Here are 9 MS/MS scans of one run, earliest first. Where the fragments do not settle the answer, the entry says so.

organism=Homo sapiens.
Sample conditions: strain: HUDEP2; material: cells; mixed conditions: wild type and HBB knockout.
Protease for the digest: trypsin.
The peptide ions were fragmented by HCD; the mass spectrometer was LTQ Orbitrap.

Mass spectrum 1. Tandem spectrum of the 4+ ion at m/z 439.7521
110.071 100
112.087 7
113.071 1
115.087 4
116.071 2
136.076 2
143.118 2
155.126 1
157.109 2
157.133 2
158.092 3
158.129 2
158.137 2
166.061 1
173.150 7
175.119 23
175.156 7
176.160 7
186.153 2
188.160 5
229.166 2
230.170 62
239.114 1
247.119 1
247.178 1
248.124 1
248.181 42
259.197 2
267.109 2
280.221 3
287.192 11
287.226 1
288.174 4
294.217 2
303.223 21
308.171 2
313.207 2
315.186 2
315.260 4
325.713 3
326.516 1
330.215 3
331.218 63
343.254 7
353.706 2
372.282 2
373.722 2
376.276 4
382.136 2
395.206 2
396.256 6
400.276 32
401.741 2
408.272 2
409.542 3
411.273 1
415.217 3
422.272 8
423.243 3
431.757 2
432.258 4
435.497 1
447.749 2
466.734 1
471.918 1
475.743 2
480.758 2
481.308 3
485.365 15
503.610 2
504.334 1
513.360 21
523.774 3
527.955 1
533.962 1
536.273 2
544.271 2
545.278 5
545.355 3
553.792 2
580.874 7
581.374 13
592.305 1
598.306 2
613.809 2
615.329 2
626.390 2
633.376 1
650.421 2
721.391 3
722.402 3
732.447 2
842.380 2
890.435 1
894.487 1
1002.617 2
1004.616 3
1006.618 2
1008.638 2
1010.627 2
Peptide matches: {"[TMT6plex]-LGIHEDSQN[Deamidated]RK[TMT6plex]": "more likely than not", "[TMT6plex]-LGIHEDSQ[Deamidated]NRK[TMT6plex]": "less likely", "[TMT6plex]-LGIHEDSQNRK[TMT6plex] via the M+1 peak": "less likely"}
Ions assigned under the best match:
- imm(H), 110.071
- imm(R-NH3), 112.087
- intact tag, 230.170
- y_5+++, 288.174
- internal GIH, 308.171
- a_1, 315.260
- b_4++, 325.713
- y_6+++, 326.516
- b_1, 343.254
- a_2, 372.282
- y_1, 376.276
- internal HED, 382.136
- b_2, 400.276
- y_8+++, 415.217
- y_5-NH3++, 423.243
- y_5++, 431.757
- prec-NH3++++, 435.497
- b_6++, 447.749
- y_10+++, 471.918
- y_6-NH3++, 480.758
- a_3, 485.365
- b_3, 513.360
- y_7-NH3++, 545.278
- y_7++, 553.792
- y_8-NH3++, 613.809
- b_4, 650.421
- b_6, 894.487

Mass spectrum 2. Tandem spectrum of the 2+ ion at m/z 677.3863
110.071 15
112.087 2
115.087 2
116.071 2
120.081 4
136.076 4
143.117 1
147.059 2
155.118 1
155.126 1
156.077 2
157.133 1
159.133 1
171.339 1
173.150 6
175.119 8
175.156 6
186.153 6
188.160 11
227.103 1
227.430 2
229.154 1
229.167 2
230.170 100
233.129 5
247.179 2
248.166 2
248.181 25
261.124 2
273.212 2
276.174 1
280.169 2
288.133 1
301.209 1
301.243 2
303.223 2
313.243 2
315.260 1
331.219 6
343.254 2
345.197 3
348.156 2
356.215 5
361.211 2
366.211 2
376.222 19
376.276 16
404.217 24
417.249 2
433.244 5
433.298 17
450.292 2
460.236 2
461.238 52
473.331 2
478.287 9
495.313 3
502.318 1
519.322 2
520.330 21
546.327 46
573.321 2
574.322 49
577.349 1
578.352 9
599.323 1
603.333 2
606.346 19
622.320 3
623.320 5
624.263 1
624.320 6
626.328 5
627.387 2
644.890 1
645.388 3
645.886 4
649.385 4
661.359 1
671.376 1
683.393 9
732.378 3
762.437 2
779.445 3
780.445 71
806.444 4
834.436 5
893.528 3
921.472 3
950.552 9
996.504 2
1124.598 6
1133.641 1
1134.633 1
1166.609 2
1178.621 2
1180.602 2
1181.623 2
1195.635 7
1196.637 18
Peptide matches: {"[+229.1629]-C[+71.0371]GLPYSGK[+229.1629]": "highly likely"}
Ions assigned:
- imm(Y), 136.076
- intact tag, 230.170
- internal PY-CO, 233.129
- internal PY, 261.124
- internal PYS, 348.156
- a_1, 376.222
- y_1, 376.276
- b_1, 404.217
- a_2, 433.244
- y_2, 433.298
- b_2, 461.238
- y_3-H2O, 502.318
- y_3, 520.330
- a_3, 546.327
- b_3, 574.322
- b_4, 671.376
- y_4, 683.393
- y_5-H2O, 762.437
- y_5, 780.445
- a_5, 806.444
- b_5, 834.436
- y_6, 893.528
- b_6, 921.472
- y_7, 950.552

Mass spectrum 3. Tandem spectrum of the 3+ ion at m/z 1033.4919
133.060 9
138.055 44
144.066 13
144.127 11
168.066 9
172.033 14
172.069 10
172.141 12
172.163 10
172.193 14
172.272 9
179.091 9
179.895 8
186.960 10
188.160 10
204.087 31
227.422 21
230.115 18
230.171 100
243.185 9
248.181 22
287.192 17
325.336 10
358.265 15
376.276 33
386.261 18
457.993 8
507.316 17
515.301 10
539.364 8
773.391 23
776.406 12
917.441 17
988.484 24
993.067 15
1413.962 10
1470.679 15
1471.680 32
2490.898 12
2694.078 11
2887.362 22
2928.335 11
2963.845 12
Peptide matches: {"[+229.1629]-GVEEEGSAPAGC[+71.0371]GFRPASSENEEMK[+229.1629] via the M+1 peak": "highly likely"}
Ions assigned:
- intact tag, 230.171
- b_1, 287.192
- a_2, 358.265
- y_1, 376.276
- b_2, 386.261
- y_2, 507.316
- b_3, 515.301
- b_5, 773.391
- b_7, 917.441
- b_8, 988.484

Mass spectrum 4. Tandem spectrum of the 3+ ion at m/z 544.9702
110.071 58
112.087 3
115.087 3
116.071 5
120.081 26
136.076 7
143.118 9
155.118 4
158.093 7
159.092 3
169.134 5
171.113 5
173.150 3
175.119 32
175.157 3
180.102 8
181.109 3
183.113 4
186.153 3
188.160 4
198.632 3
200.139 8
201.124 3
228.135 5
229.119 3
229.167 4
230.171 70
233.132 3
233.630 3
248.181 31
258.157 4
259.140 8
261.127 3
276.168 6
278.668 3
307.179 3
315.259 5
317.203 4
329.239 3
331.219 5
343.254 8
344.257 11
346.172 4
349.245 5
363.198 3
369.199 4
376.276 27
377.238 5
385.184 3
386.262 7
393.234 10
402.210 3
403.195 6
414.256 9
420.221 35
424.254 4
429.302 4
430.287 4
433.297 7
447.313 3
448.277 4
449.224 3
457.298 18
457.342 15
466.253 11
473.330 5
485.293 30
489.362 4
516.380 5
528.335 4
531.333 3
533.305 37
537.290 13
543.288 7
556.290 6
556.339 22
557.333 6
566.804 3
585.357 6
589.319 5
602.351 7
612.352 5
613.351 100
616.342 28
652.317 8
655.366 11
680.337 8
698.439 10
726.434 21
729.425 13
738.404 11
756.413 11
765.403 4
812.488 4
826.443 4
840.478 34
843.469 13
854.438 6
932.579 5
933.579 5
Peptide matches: {"[TMT6plex]-PSAAGINLM[Oxidation]IGSTR": "almost certain"}
Order not fixed by the main ion series: P1-S2, A4-G5
Ions assigned:
- imm(R-NH3), 112.087
- y_1-NH3, 158.093
- y_1, 175.119
- intact tag, 230.171
- y_2-H2O, 258.157
- y_2-NH3, 259.140
- y_2, 276.168
- y_3-NH3, 346.172
- y_3, 363.198
- a_2, 386.262
- y_4-H2O, 402.210
- y_4-NH3, 403.195
- b_2, 414.256
- y_4, 420.221
- a_3, 457.298
- b_3, 485.293
- y_5, 533.305
- a_5, 585.357
- b_5, 613.351
- y_6-CH4SO, 616.342
- y_6, 680.337
- a_6, 698.439
- b_6, 726.434
- y_7-CH4SO, 729.425
- a_7, 812.488
- b_7, 840.478
- y_8-CH4SO, 843.469

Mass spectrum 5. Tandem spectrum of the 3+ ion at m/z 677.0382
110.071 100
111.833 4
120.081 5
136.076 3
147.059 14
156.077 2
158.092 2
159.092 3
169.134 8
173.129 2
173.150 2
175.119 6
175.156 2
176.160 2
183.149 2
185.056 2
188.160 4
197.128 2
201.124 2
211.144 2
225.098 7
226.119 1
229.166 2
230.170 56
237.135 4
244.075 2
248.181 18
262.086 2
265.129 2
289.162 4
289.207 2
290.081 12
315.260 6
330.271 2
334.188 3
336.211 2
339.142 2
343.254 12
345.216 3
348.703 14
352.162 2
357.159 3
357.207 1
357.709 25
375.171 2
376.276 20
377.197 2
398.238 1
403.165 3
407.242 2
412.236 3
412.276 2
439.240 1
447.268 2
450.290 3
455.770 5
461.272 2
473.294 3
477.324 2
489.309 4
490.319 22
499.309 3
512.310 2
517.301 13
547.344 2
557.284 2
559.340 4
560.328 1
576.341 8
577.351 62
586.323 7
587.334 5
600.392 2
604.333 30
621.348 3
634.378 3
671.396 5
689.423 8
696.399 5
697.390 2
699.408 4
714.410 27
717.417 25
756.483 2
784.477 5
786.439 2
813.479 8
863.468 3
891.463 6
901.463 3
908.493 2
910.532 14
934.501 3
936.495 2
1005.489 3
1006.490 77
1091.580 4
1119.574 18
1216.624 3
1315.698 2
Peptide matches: {"[+229.1629]-LC[+71.0371]SIC[+71.0371]DLPVHSNK[+229.1629]": "highly likely"}
Ions assigned:
- imm(H), 110.071
- internal PV-CO, 169.134
- internal SI-CO, 173.129
- internal LP-CO, 183.149
- internal PV, 197.128
- internal SI, 201.124
- internal LP, 211.144
- internal HS, 225.098
- intact tag, 230.170
- internal VH, 237.135
- internal C[+71.0371]S-H2O, 244.075
- internal C[+71.0371]S, 262.086
- internal C[+71.0371]D, 290.081
- a_1, 315.260
- internal PVH, 334.188
- internal HSN, 339.142
- b_1, 343.254
- y_4-H2O++, 348.703
- internal C[+71.0371]SI-H2O, 357.159
- y_4++, 357.709
- internal C[+71.0371]SI, 375.171
- y_1, 376.276
- y_5-H2O++, 398.238
- internal IC[+71.0371]D, 403.165
- y_5++, 407.242
- y_6++, 455.770
- y_2-NH3, 473.294
- a_2, 489.309
- y_2, 490.319
- y_7++, 512.310
- b_2, 517.301
- y_3-H2O, 559.340
- y_3-NH3, 560.328
- a_3, 576.341
- y_3, 577.351
- b_3-H2O, 586.323
- b_3, 604.333
- a_4, 689.423
- y_4-H2O, 696.399
- y_4-NH3, 697.390
- b_4-H2O, 699.408
- y_4, 714.410
- b_4, 717.417
- y_5, 813.479
- a_5, 863.468
- b_5, 891.463
- y_6, 910.532
- b_6, 1006.490
- a_7, 1091.580
- b_7, 1119.574
- b_8, 1216.624
- b_9, 1315.698

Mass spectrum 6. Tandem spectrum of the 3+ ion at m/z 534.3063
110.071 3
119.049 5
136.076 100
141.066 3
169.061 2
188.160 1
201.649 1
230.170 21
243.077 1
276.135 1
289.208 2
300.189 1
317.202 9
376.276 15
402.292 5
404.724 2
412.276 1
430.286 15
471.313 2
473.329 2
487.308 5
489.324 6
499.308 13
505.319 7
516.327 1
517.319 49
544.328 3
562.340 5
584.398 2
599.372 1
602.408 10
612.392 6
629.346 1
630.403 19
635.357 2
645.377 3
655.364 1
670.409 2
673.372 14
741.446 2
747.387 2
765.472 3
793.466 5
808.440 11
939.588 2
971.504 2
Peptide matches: no reliable match

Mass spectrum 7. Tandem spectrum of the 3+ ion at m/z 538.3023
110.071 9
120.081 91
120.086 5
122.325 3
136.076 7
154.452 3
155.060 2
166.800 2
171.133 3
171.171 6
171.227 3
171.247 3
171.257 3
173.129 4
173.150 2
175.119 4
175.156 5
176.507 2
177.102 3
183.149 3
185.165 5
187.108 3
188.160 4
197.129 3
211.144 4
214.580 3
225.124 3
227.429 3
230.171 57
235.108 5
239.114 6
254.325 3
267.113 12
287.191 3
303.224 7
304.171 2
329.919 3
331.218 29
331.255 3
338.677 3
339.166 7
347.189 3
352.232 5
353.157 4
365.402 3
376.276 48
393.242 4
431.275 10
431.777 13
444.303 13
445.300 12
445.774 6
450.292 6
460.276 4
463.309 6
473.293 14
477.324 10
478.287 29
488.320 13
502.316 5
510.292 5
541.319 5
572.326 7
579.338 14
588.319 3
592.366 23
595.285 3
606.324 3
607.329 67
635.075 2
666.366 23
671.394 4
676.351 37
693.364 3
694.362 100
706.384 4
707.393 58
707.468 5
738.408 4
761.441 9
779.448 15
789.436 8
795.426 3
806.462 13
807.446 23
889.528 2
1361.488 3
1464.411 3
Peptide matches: {"[TMT6plex]-TFESLVDFS[Dehydrated]K[TMT6plex]": "highly likely"}
Order not fixed by the main ion series: none
Ions assigned:
- imm(F), 120.081
- intact tag, 230.171
- a_1, 303.224
- b_1, 331.218
- y_1, 376.276
- y_2, 445.300
- a_2, 450.292
- y_6++, 460.276
- b_2, 478.287
- a_3, 579.338
- y_3, 592.366
- b_3, 607.329
- a_4, 666.366
- b_4-H2O, 676.351
- b_4, 694.362
- y_4, 707.393
- a_5, 779.448
- b_5-H2O, 789.436
- y_5, 806.462
- b_5, 807.446

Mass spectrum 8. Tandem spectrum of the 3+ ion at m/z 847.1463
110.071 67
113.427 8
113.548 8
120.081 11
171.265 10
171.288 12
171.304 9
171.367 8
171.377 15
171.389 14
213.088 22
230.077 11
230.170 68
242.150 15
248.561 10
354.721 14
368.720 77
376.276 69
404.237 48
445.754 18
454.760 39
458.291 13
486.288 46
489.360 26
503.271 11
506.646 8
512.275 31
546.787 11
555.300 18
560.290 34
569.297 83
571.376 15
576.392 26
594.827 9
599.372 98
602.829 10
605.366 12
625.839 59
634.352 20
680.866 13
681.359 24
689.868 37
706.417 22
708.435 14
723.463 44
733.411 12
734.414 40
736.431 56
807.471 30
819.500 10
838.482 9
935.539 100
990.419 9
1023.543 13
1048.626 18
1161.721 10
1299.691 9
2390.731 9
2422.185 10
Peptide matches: {"[TMT6plex]-ANALHATN[Deamidated]NLQIIPDFSLK[TMT6plex]": "almost certain"}
Order not fixed by the main ion series: A1-A3
Ions assigned:
- imm(H), 110.071
- imm(F), 120.081
- internal PD, 213.088
- internal N[Deamidated]N, 230.077
- intact tag, 230.170
- internal LQ, 242.150
- b_5++, 368.720
- y_1, 376.276
- b_6++, 404.237
- b_7-H2O++, 445.754
- b_7++, 454.760
- a_3, 458.291
- b_3, 486.288
- y_2, 489.360
- b_8-H2O++, 503.271
- b_8++, 512.275
- b_9-H2O++, 560.290
- b_9++, 569.297
- a_4, 571.376
- y_3, 576.392
- b_4, 599.372
- b_10++, 625.839
- b_11-H2O++, 680.866
- b_11-NH3++, 681.359
- b_11++, 689.868
- a_5, 708.435
- y_4, 723.463
- b_5, 736.431
- b_6, 807.471
- y_5, 838.482
- y_6, 935.539
- b_8, 1023.543
- y_7, 1048.626

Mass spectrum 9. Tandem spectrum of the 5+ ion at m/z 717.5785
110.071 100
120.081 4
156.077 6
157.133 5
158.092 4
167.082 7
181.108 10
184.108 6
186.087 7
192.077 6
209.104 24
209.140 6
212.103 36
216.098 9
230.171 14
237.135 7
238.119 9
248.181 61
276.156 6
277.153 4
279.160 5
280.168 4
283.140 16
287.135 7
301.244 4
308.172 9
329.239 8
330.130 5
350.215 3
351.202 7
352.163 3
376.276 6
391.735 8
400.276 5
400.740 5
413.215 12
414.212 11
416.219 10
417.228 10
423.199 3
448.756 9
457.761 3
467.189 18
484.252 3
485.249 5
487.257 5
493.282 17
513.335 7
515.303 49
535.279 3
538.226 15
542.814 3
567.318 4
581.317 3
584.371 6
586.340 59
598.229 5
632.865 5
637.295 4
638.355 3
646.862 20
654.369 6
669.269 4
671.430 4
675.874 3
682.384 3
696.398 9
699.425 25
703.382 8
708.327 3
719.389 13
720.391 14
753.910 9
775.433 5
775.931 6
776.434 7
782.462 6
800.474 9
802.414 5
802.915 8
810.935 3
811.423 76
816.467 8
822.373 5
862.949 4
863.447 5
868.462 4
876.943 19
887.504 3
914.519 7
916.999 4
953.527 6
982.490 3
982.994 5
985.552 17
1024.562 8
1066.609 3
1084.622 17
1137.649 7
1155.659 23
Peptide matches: {"[TMT6plex]-VADALTNAVAHVDDM[Oxidation]PNALSALSDLHAHK[TMT6plex]L": "more likely than not", "[TMT6plex]-VADALTNAVAHVDDMPNALSALSDLH[Oxidation]AHK[TMT6plex]L": "less likely", "[TMT6plex]-VADALTNAVAHVDDMPNALSALSDLHAH[Oxidation]K[TMT6plex]L": "less likely", "[TMT6plex]-VADALTNAVAHVDDMP[Oxidation]NALSALSDLHAHK[TMT6plex]L": "less likely"}
The peaks do not settle the modification site.
Ions assigned under the best match:
- imm(H), 110.071
- internal NA-CO, 158.092
- internal AH-CO, 181.108
- internal PN-CO, 184.108
- internal NA, 186.087
- internal AH, 209.104
- internal HV-CO, 209.140
- internal PN, 212.103
- internal TN, 216.098
- intact tag, 230.171
- internal HV, 237.135
- internal PNA, 283.140
- internal TNA, 287.135
- a_1, 301.244
- internal VAH, 308.172
- b_1, 329.239
- internal VDD, 330.130
- internal HVD, 352.163
- b_2, 400.276
- internal AHVD, 423.199
- internal HVDD, 467.189
- b_3, 515.303
- b_4, 586.340
- b_11-NH3++, 638.355
- b_11++, 646.862
- a_5, 671.430
- b_12++, 696.398
- b_5, 699.425
- b_13++, 753.910
- b_6-H2O, 782.462
- b_6, 800.474
- b_14-H2O++, 802.414
- b_14-NH3++, 802.915
- b_14++, 811.423
- b_7, 914.519
- b_8, 985.552
- b_9-H2O, 1066.609
- b_9, 1084.622
- b_10-H2O, 1137.649
- b_10, 1155.659